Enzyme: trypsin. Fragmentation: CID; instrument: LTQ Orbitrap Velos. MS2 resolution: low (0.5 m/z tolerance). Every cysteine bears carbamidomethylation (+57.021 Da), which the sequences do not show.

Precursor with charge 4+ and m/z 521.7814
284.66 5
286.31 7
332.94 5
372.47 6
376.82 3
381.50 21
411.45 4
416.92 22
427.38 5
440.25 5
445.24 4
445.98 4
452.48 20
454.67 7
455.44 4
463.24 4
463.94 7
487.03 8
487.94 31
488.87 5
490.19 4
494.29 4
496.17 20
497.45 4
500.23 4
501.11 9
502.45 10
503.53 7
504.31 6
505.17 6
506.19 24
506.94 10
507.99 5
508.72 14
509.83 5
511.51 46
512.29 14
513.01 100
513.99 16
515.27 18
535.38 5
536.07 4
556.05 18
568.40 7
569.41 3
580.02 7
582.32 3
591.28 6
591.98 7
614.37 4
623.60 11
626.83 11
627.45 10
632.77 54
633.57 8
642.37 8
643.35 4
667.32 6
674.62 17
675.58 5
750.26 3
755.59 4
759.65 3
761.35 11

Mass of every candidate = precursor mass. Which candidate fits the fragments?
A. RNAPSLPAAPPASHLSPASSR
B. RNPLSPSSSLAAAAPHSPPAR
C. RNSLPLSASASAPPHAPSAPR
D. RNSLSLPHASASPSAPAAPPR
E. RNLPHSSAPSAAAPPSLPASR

The answer is B. Ion matches (b and y): 7 for A, 21 for B, 12 for C, 5 for D and 3 for E.

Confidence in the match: near certain
Peak assignments: y4 at 440.25 | y7 at 761.35 | y8 2+ at 416.92 | y9 2+ at 452.48 | y10 2+ at 487.94 | y13 2+ at 623.60 | b5 at 568.40 | b11 2+ at 556.05 | b13 2+ at 626.83 | b10-H2O 2+ at 511.51 | b5 13C at 569.41